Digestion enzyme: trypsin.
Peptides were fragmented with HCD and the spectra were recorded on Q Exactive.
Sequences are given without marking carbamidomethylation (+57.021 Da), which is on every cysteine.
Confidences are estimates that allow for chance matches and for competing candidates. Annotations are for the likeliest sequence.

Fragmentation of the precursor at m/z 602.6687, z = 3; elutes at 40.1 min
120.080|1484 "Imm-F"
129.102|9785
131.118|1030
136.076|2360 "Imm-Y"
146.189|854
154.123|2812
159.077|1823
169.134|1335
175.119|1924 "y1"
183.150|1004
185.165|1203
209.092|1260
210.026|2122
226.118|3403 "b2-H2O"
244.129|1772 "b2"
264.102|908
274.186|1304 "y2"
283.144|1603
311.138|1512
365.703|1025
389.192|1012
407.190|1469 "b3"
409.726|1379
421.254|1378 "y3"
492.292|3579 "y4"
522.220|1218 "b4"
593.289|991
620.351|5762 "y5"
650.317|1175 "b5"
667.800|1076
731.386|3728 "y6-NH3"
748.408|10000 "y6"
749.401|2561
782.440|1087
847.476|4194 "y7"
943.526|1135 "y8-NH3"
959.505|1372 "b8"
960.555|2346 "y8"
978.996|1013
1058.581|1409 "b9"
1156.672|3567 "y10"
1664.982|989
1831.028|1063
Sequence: DKYDKPVLVQQAFVR
Estimated probability: 98%
Close rivals: none
Formula: C83H132N22O23; Calculated mass: 1804.9836 Da; Matched intensity: 58%; Backbone bonds with an ion: 12 of 14; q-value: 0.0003; Precursor neutral mass: 1804.984 Da